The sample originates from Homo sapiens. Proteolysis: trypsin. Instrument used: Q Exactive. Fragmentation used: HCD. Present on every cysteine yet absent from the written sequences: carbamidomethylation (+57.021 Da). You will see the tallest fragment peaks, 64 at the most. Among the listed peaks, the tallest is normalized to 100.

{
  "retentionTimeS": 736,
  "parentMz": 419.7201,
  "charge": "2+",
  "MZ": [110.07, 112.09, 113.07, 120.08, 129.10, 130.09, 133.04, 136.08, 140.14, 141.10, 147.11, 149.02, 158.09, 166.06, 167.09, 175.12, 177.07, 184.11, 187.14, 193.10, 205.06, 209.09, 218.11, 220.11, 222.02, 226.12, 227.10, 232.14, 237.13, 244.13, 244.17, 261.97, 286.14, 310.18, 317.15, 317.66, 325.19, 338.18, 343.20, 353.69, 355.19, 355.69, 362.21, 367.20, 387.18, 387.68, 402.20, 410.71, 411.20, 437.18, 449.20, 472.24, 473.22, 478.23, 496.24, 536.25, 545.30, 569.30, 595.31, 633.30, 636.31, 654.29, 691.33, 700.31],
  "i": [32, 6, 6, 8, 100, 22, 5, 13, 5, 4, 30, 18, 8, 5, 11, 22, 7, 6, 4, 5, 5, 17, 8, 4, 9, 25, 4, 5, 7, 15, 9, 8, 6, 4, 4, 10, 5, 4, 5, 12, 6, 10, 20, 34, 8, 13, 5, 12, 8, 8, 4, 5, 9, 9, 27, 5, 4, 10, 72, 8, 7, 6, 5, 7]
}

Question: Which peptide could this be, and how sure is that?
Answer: DKVEGYK, probability 99%

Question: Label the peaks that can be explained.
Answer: 129.10 [y1-H2O] | 130.09 [y1-NH3] | 136.08 [immonium Y] | 147.11 [y1] | 226.12 [b2-H2O] | 227.10 [b2-NH3] | 244.13 [b2] | 310.18 [y2] | 325.19 [b3-H2O] | 343.20 [b3] | 353.69 [y6-NH3 2+] | 362.21 [y6 2+] | 367.20 [y3] | 410.71 [precursor-H2O 2+] | 411.20 [precursor-NH3 2+] | 449.20 [internal-VEGY] | 472.24 [b4] | 478.23 [y4-H2O] | 496.24 [y4] | 595.31 [y5]

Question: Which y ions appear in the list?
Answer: y1, y2, y3, y4, y5 and y6.

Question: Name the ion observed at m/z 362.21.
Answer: What appears at m/z 362.21 is y6 2+, namely the last 6 residues (KVEGYK), charge 2+.

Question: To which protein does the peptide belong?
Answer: Large ribosomal subunit protein uL4 (RPL4, P36578), residues 156 to 162.